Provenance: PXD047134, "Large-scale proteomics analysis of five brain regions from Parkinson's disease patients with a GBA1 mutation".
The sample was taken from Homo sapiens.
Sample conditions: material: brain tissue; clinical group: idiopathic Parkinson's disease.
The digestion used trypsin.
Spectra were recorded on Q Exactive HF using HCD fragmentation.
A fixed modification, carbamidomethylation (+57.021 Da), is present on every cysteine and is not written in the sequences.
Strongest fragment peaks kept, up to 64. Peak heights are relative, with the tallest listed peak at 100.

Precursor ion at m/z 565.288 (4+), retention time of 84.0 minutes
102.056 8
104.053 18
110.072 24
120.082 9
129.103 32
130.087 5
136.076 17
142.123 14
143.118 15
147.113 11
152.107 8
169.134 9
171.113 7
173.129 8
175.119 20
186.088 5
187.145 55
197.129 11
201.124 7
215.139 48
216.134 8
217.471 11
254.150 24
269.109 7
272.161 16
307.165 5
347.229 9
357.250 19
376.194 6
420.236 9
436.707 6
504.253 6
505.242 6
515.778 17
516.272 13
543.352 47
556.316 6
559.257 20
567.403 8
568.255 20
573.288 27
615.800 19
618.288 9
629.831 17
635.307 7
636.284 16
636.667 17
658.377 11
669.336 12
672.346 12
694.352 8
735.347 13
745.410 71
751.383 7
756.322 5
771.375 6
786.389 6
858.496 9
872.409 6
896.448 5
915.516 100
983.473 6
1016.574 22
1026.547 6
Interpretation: KSLDKDPMLLSGTHVMEGSGR
Confidence: confident, 99%
Modified residues: none
Matched intensity: 19%
Bond coverage: 11 of 20
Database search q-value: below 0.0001
Source protein: Plasma membrane calcium-transporting ATPase 4 (ATP2B4, P23634)
Position in protein: 248-268
Observed mass: 2257.123 Da
Residues whose order the peaks leave open: K1-S2, L3-D6, P7-M8, S11-T13, G18-G20
Peaks accounted for:
E immonium: 102.056
M immonium: 104.053
H immonium: 110.072
y1: 175.119
b2: 216.134
y4: 376.194
y8++: 436.707
y5: 505.242
y11++: 559.257
y12++: 615.800
y6: 636.284
y13++: 672.346
y7: 735.347
y15++: 786.389
y8: 872.409
Looks chimeric with: LTGISDPVTVK, charge 2, m/z 565.33; its peaks: y1 147.113, b2 215.139, b3 272.161, y3 347.229, y5 543.352, y6 658.377, y7 745.410, y8 858.496, y9 915.516